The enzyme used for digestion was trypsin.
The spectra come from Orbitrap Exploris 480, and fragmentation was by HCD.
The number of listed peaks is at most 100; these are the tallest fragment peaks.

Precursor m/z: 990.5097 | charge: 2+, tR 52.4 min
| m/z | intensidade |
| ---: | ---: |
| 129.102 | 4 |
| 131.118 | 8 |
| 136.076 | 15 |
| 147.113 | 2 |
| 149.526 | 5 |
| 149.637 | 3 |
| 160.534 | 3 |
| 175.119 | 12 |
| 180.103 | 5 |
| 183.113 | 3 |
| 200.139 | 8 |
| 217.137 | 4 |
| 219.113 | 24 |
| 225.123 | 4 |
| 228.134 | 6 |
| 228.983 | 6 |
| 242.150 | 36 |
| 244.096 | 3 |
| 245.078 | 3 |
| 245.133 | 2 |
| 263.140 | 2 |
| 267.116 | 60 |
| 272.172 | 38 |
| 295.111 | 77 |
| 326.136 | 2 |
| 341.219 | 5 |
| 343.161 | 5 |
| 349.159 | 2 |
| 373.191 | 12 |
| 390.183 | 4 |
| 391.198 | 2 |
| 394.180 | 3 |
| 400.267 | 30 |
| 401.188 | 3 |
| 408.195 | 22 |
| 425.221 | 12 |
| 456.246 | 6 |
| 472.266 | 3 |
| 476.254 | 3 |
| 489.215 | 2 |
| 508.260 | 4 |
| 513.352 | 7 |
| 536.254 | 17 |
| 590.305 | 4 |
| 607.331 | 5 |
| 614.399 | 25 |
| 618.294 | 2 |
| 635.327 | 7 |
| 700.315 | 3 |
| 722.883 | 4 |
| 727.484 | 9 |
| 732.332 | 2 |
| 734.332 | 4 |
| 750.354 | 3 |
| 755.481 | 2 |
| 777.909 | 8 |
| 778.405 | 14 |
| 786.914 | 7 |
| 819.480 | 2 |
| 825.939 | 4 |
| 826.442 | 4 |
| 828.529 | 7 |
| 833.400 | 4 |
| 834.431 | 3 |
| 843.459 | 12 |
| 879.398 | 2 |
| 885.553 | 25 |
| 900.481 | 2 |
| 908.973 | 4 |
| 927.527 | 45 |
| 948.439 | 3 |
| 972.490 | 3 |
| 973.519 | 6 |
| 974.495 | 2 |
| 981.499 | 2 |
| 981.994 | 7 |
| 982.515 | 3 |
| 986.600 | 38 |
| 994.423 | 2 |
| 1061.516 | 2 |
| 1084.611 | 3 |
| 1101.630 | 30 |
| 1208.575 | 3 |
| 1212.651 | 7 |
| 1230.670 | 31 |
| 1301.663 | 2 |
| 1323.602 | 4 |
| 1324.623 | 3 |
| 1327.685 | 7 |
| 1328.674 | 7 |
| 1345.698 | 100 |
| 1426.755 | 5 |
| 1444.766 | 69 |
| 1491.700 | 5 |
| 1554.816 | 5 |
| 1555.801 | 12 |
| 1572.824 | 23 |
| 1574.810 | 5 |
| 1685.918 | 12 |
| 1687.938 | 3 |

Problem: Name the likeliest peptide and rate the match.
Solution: {"YMLQVDEDTGTITIKPR": "99%"}

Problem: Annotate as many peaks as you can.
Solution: 175.119 (y1+); 272.172 (y2+); 400.267 (y3+); 513.352 (y4+); 614.399 (y5+); 727.484 (y6+); 828.529 (y7+); 885.553 (y8+); 986.600 (y9+); 1101.630 (y10+); 1230.670 (y11+); 1345.698 (y12+); 1444.766 (y13+); 722.883 (y13++); 1572.824 (y14+); 786.914 (y14++); 1685.918 (y15+); 843.459 (y15++); 908.973 (y16++); 295.111 (b2+); 408.195 (b3+); 536.254 (b4+); 635.327 (b5+); 750.354 (b6+); 879.398 (b7+); 994.423 (b8+); 1084.611 (y10-NH3+); 1212.651 (y11-H2O+); 607.331 (y11-NH3++); 1327.685 (y12-H2O+); 1328.674 (y12-NH3+); 1426.755 (y13-H2O+); 1554.816 (y14-H2O+); 1555.801 (y14-NH3+); 777.909 (y14-H2O++); 778.405 (y14-NH3++); 390.183 (b3-H2O+); 618.294 (b5-NH3+); 732.332 (b6-H2O+); 267.116 (a2+); 508.260 (a4+); 981.499 (precursor-H2O++); 981.994 (precursor-NH3++); 200.139 (int. QV-CO); 217.137 (int. ML-CO); 228.134 (int. QV); 242.150 (int. LQ); 245.078 (int. DE); 245.133 (int. ML); 341.219 (int. LQV); 343.161 (int. QVD); 373.191 (int. MLQ); 456.246 (int. LQVD); 136.076 (immonium Y)

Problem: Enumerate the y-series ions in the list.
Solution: y1, y2, y3, y4, y5, y6, y7, y8, y9, y10, y11, y12, y13, y14, y15 and y16.

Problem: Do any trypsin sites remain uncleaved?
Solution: No site was missed.

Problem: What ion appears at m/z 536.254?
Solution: For m/z 536.254, the assignment is b4+: the first 4 residues (YMLQ), charge 1+.

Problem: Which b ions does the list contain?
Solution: b2, b3, b4, b5, b6, b7 and b8.